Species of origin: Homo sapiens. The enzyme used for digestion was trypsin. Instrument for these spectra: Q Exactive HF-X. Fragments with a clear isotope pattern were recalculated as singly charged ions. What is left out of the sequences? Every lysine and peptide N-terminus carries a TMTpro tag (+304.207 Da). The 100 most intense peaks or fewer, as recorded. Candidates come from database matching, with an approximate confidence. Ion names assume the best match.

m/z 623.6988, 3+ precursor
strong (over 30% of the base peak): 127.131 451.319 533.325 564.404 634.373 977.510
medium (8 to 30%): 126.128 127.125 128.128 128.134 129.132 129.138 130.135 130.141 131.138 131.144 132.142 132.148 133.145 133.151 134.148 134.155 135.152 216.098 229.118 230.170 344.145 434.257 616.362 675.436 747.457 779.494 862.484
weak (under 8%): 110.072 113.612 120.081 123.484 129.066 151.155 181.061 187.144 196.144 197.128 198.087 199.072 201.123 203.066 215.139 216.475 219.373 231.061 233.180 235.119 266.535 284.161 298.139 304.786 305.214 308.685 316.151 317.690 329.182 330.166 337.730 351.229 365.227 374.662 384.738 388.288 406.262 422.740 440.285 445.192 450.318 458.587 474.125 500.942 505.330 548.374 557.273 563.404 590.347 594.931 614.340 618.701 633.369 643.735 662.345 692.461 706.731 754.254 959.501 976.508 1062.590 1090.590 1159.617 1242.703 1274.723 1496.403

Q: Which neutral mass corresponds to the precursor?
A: Subtract 1.00728 from the m/z and multiply the result by 3: 1868.075 Da.

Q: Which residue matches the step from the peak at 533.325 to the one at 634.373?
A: Here the gap is 101.048, a match for threonine (T) with its residue mass of 101.048.

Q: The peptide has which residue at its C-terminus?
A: That is lysine (K).

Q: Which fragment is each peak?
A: 451.319 (y1 +K); 564.404 (y2 +I); 692.461 (y3 +Q); 779.494 (y4 +S); 434.257 (b1 +E); 533.325 (b2 +V); 634.373 (b3 +T); 747.457 (b4 +L); 862.484 (b5 +D); 977.510 (b6 +D); 1090.590 (b7 +I); 675.436 (y3-NH3); 616.362 (b3-H2O); 959.501 (b6-H2O); 1159.617 (b8-H2O); 406.262 (a1); 505.330 (a2); 187.144 (internal TL-CO); 197.128 (internal TL-H2O); 198.087 (internal SQ-H2O); 201.123 (internal VT); 203.066 (internal DD-CO); 215.139 (internal TL); 216.098 (internal SQ); 229.118 (internal LD); 231.061 (internal DD); 298.139 (internal DIS-H2O); 316.151 (internal DIS); 329.182 (internal ISQ); 330.166 (internal TLD); 344.145 (internal LDD); 445.192 (internal TLDD); 305.214 (intact tag); 126.128 (reporter ion); 127.125 (reporter ion); 127.131 (reporter ion); 128.128 (reporter ion); 128.134 (reporter ion); 129.132 (reporter ion); 129.138 (reporter ion); 130.135 (reporter ion); 130.141 (reporter ion); 131.138 (reporter ion); 131.144 (reporter ion); 132.142 (reporter ion); 132.148 (reporter ion); 133.145 (reporter ion); 133.151 (reporter ion); 134.148 (reporter ion); 134.155 (reporter ion); 135.152 (reporter ion)

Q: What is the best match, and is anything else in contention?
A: {"EVTLDDISQIK": "99%"}

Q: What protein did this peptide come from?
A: Titin (TTN, Q8WZ42), residues 12561 to 12571.

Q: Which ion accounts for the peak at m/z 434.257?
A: Ion b1 is the peak at m/z 434.257: the first residue (E), charge 1+.